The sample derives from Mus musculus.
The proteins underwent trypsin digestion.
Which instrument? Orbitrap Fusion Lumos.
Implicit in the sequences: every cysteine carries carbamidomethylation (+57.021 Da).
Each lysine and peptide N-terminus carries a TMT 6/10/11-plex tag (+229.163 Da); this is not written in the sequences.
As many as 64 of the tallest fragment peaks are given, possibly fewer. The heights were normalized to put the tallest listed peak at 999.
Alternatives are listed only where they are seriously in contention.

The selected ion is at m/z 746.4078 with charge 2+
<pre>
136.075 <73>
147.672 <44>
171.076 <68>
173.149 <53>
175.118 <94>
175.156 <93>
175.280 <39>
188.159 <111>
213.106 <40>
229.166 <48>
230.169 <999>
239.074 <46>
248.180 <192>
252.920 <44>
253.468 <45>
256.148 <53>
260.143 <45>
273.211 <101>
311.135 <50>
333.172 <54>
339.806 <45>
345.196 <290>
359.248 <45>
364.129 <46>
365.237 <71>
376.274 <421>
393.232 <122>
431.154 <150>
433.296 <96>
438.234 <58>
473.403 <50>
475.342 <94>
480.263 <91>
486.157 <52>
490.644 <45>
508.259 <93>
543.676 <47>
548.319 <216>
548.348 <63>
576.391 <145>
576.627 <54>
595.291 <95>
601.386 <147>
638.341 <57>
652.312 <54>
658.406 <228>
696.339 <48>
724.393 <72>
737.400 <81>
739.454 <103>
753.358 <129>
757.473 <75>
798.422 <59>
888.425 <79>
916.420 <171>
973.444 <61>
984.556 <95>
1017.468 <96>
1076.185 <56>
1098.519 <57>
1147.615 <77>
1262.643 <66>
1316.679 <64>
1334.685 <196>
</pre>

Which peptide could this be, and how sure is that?
DYSGTYTVK (0.99)

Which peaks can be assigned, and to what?
136.075 immonium Y; 230.169 cleaved tag; 345.196 b1+; 359.248 y1-NH3+; 376.274 y1+; 475.342 y2+; 480.263 a2+; 508.259 b2+; 576.391 y3+; 595.291 b3+; 652.312 b4+; 737.400 precursor-H2O++; 739.454 y4+; 753.358 b5+; 888.425 a6+; 916.420 b6+; 984.556 y7+; 1017.468 b7+; 1098.519 b8-H2O+; 1147.615 y8+

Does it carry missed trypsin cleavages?
Zero.

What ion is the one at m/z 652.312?
What appears at m/z 652.312 is b4+, namely the first 4 residues (DYSG), charge 1+.

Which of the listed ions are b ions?
b1, b2, b3, b4, b5, b6 and b7.

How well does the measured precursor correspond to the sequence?
The error is -0.8 ppm, given a calculated m/z of 746.4084.